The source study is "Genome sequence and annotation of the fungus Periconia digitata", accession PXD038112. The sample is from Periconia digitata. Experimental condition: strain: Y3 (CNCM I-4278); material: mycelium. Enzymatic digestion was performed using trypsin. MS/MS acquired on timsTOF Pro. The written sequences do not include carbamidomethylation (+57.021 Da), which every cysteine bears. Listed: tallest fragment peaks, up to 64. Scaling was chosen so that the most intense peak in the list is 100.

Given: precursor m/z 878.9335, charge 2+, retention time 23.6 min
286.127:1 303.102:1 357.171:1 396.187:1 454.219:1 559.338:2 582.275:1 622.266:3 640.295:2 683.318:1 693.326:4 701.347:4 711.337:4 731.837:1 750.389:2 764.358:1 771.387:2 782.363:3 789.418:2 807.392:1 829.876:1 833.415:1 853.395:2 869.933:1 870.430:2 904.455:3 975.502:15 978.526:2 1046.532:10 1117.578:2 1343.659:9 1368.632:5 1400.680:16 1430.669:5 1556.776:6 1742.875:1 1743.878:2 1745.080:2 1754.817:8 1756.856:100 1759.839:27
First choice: EAGVGPEAAAN[+0.9840]TEAVIEK
Confidence: 98%
Modifications: deamidation on N11
Mass error: -0.1 ppm
Share of listed intensity explained: 73%
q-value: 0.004
Source protein: AMP-activated protein kinase glycogen-binding domain-containing protein (PDIGIT_LOCUS15635, A0A9W4USU9)
Residues: 624-641
What each peak is: 357.171 = b4+, 396.187 = b5-H2O+, 559.338 = y5+, 640.295 = b7+, 693.326 = b8-H2O+, 711.337 = b8+, 750.389 = y15++, 764.358 = b9-H2O+, 782.363 = b9+, 853.395 = b10+, 869.933 = precursor-H2O++, 870.430 = precursor-NH3++, 904.455 = y8+, 975.502 = y9+, 1046.532 = y10+, 1117.578 = y11+, 1343.659 = y13+, 1368.632 = b15+, 1400.680 = y14+, 1556.776 = y16+, 1756.856 = precursor+